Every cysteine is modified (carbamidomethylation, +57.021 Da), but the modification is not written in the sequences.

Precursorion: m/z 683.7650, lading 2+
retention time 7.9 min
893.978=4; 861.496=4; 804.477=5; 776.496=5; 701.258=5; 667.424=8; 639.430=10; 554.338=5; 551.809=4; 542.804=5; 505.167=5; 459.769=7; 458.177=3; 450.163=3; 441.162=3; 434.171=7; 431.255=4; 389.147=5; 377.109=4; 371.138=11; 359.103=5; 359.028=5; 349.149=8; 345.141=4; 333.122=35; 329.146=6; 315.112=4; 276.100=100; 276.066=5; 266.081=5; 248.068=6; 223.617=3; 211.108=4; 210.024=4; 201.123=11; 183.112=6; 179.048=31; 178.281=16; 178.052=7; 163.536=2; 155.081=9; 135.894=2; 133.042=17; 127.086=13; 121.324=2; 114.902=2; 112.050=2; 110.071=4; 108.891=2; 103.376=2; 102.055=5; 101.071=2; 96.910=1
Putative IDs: {"EVCSEQAETGPC": "85%"}
PTMs: only the fixed ones | Chemical formula: C52H83N15O24S2 | Monoisotopic mass: 1365.5177 Da | Matched intensity: 65% | Cleavages seen: 5 of 11 | Protein's organism: Homo sapiens | Neutral mass: 1365.515 Da | Cleavage: one end was not made by the enzyme | Residues whose order the peaks leave open: E1-C3, S4-E8
Ions assigned:
276.100	y_2
333.122	y_3
179.048	y_1
133.042	immonium C(cam)
127.086	int. GP-CO
371.138	b_3-H2O
201.123	a_2
155.081	int. GP
434.171	y_4
329.146	int. EQA
248.068	int. CS
505.167	int. CSEQ
389.147	b_3
359.103	int. CSE-H2O
102.055	a_1
377.109	int. CSE
211.108	b_2-H2O
345.141	int. SEQ
315.112	y_3-H2O
101.071	immonium Q

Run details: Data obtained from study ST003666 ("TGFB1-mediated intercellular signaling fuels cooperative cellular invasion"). Organism of origin: Homo sapiens. Experimental condition: material: conditioned medium; strain: leader subpopulation. The protease here was trypsin. The measurements used Thermo Orbitrap Fusion Lumos Tribrid as the mass spectrometer and HCD for fragmentation.